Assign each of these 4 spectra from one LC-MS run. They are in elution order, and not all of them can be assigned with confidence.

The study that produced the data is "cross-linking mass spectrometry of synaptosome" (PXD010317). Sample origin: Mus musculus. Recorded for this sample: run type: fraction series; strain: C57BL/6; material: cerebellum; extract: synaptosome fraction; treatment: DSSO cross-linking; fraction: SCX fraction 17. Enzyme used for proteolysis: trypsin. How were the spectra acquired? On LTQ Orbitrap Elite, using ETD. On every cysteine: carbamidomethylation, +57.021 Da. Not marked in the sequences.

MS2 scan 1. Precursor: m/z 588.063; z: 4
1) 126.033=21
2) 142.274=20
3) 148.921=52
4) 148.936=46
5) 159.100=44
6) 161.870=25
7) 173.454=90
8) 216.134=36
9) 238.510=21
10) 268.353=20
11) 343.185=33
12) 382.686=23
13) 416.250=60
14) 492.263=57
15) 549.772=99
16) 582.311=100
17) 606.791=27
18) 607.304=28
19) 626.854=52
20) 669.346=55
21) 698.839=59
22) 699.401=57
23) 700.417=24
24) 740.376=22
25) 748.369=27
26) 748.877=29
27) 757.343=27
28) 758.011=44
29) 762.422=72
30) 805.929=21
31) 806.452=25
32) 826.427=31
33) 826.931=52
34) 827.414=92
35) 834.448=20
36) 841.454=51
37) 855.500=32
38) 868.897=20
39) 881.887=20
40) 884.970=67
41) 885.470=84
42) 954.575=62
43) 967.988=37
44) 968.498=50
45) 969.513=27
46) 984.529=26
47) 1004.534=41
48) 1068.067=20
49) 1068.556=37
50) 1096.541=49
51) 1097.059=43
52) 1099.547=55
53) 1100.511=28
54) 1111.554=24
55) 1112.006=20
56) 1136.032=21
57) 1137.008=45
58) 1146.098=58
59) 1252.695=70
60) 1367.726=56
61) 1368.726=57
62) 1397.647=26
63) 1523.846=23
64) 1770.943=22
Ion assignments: 582.311 = z6, 827.414 = z9, 1252.695 = c12, 954.575 = c9, 416.250 = c4, 492.263 = z10++, 699.401 = c7, 669.346 = z7, 626.854 = c12++, 159.100 = z1, 216.134 = c2, 343.185 = z3, 855.500 = c8, 984.529 = z10+H, 740.376 = z8
Peptide call: TPSISPVRVSPNNRSASAPASPR isolated at M+1
How sure: very likely, 90%
Formula: C98H166N34O33; Theoretical neutral mass: 2347.2357 Da; Bond coverage: 13 of 22; Order not fixed by the main ion series: T1-P2, S3-I4, S5-V7, S10-N12, A18-A20, S21-P22

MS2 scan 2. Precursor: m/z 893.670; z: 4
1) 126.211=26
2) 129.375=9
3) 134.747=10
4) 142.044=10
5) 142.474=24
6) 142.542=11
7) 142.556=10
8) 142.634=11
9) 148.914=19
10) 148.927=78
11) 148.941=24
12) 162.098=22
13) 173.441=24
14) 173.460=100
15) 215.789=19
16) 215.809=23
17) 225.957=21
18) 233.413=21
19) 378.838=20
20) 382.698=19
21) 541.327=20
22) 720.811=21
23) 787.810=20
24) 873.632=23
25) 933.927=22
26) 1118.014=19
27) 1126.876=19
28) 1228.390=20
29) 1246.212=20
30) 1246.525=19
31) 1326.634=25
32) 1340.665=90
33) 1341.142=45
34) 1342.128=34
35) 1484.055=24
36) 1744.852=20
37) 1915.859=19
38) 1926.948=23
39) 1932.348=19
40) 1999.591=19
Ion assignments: no ion series assigned
Peptide call: not identified

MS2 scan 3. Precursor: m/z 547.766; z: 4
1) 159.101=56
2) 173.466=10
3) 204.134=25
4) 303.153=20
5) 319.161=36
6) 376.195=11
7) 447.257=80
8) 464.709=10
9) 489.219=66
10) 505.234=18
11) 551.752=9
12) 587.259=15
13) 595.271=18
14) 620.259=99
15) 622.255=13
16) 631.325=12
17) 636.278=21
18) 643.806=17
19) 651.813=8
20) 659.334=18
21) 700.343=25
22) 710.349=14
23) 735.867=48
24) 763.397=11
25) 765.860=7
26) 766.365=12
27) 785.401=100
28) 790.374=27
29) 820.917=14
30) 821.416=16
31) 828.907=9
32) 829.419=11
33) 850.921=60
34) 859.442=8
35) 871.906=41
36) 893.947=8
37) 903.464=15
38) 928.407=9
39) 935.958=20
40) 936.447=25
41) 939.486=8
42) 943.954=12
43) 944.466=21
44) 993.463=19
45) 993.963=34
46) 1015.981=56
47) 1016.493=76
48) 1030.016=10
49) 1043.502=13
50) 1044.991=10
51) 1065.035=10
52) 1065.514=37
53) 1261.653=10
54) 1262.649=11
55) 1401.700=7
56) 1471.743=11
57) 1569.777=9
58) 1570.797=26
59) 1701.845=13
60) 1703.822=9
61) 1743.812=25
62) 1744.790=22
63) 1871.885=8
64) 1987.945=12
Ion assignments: no ion series assigned
Peptide call: unassigned

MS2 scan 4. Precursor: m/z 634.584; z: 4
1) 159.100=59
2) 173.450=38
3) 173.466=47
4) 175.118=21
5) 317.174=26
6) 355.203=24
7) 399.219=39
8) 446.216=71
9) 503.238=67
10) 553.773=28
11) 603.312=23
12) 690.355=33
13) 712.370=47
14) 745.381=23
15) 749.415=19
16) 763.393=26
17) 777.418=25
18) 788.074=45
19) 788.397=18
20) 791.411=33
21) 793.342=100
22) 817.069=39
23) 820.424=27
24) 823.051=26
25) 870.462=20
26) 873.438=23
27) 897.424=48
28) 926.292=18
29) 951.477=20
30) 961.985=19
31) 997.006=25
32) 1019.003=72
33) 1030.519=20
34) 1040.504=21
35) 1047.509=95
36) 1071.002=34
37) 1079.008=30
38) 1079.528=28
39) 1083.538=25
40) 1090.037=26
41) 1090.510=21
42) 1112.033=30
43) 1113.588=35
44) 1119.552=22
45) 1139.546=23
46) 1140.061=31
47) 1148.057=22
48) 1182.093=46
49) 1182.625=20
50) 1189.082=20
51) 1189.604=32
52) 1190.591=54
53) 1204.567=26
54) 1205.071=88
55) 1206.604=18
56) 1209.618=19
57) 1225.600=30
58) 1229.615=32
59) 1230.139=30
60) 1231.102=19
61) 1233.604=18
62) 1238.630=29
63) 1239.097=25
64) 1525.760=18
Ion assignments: no ion series assigned
Peptide call: no reliable match